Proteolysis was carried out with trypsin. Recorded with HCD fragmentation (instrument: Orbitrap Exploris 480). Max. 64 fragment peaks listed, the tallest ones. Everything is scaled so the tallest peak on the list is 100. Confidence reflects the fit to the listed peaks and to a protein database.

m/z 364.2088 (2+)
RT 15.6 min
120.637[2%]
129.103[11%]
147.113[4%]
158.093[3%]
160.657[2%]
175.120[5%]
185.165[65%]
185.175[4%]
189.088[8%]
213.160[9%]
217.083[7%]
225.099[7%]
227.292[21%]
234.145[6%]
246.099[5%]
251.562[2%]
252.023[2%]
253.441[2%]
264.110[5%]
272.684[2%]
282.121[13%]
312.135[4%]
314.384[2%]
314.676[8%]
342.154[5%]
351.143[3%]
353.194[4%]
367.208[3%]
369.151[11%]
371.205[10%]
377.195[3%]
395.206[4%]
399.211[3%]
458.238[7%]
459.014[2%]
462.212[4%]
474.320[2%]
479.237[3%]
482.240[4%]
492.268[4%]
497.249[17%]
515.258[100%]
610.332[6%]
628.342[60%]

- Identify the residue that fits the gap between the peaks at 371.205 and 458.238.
  The interval measures 87.033 and matches serine (S), residue mass 87.032.

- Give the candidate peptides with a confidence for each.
  * VLGSHSK, 99%

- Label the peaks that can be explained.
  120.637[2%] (none)
129.103[11%] (y1-H2O)
147.113[4%] (y1)
158.093[3%] (none)
160.657[2%] (none)
175.120[5%] (none)
185.165[65%] (a2)
185.175[4%] (none)
189.088[8%] (none)
213.160[9%] (b2)
217.083[7%] (none)
225.099[7%] (internal SH)
227.292[21%] (none)
234.145[6%] (y2)
246.099[5%] (none)
251.562[2%] (none)
252.023[2%] (none)
253.441[2%] (none)
264.110[5%] (internal GSH-H2O)
272.684[2%] (none)
282.121[13%] (internal GSH)
312.135[4%] (none)
314.384[2%] (none)
314.676[8%] (y6^2)
342.154[5%] (none)
351.143[3%] (none)
353.194[4%] (y3-H2O)
367.208[3%] (none)
369.151[11%] (internal GSHS)
371.205[10%] (y3)
377.195[3%] (none)
395.206[4%] (internal LGSH)
399.211[3%] (none)
458.238[7%] (y4)
459.014[2%] (none)
462.212[4%] (none)
474.320[2%] (none)
479.237[3%] (none)
482.240[4%] (none)
492.268[4%] (none)
497.249[17%] (y5-H2O)
515.258[100%] (y5)
610.332[6%] (y6-H2O)
628.342[60%] (y6)

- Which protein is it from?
  Pyruvate kinase (At5g63680, Q0WN17), residues 227 to 233; number of other genes with the same peptide: 1.

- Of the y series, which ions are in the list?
  y1, y2, y3, y4, y5 and y6.

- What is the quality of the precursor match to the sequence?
  The error is +0.8 ppm, given a calculated m/z of 364.2085.

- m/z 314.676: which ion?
  The peak at m/z 314.676 comes from y6^2, that is, the last 6 residues (LGSHSK), charge 2+.